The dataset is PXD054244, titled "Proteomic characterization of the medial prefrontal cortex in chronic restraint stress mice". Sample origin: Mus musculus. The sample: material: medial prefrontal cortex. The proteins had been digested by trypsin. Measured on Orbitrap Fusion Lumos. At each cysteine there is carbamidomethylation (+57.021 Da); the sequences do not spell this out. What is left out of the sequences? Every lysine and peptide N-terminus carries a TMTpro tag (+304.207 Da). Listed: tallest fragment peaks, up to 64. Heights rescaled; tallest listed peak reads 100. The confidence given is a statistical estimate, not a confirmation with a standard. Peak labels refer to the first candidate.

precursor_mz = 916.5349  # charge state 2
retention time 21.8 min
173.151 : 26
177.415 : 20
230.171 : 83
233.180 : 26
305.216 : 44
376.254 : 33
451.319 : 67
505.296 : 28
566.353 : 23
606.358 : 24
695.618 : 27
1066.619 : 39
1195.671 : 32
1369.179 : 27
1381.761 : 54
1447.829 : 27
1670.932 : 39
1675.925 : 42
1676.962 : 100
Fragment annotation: 305.22 (tag ion), 376.25 (b1+), 451.32 (y1+), 505.30 (b2+), 566.35 (y2+), 1066.62 (b4+), 1195.67 (b5+), 1381.76 (b7+)
Proposed sequence: AEEKEADK (prob. 99%)
Elemental formula: C61[13C]21H137N13[15N]6O26
Theoretical neutral mass: 1831.0509 Da
Precursor error: +2.4 ppm
Bonds covered: 6 of 7
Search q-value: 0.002
Observed mass: 1831.055 Da
Residues the ladder does not order: E3-K4